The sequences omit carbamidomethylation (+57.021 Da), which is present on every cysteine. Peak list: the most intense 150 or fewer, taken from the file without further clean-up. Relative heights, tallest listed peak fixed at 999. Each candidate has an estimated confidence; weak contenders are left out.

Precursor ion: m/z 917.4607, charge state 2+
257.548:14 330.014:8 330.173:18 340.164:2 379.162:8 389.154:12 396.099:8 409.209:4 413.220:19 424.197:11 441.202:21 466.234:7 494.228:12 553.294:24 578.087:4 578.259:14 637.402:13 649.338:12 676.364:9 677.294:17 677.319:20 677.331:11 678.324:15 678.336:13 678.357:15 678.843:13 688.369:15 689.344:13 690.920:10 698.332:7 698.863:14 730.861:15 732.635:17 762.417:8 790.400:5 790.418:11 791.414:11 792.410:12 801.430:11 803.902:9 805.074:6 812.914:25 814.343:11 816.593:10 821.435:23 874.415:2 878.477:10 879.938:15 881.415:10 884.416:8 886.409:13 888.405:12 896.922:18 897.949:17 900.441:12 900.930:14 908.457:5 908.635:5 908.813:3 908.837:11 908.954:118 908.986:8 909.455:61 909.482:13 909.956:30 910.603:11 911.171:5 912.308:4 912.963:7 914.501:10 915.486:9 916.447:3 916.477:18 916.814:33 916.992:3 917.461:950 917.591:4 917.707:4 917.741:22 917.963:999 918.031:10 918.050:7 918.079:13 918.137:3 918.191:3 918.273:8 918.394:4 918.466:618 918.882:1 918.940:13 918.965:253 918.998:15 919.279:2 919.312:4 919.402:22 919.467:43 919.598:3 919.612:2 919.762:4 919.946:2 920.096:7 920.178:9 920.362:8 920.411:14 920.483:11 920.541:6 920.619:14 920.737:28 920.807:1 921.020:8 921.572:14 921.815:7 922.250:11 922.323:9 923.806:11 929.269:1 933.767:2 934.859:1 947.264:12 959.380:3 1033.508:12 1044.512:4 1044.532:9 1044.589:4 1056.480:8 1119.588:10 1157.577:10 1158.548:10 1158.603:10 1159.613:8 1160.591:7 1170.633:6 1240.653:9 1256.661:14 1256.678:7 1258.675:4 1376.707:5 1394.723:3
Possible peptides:
* NPQTHVIENLHAAAYR (outside chance)
Labelled peaks: 908.954 p-NH3^2+, 909.455 p-NH3^2+ isotope, 909.956 p-NH3^2+ 2nd isotope, 441.202 b(4), 688.369 y(12)-H2O^2+, 578.259 b(5), 1033.508 b(9), 649.338 a(6), 677.331 b(6), 801.430 y(7), 790.418 b(7), 915.486 y(8), 1044.532 y(9), 1256.678 y(11), 908.457 p-H2O^2+, 1376.707 y(12)-NH3, 340.164 b(3)

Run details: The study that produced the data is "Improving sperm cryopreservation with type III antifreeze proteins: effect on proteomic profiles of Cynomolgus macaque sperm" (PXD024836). The sample was digested using trypsin. The spectra were recorded on timsTOF Pro.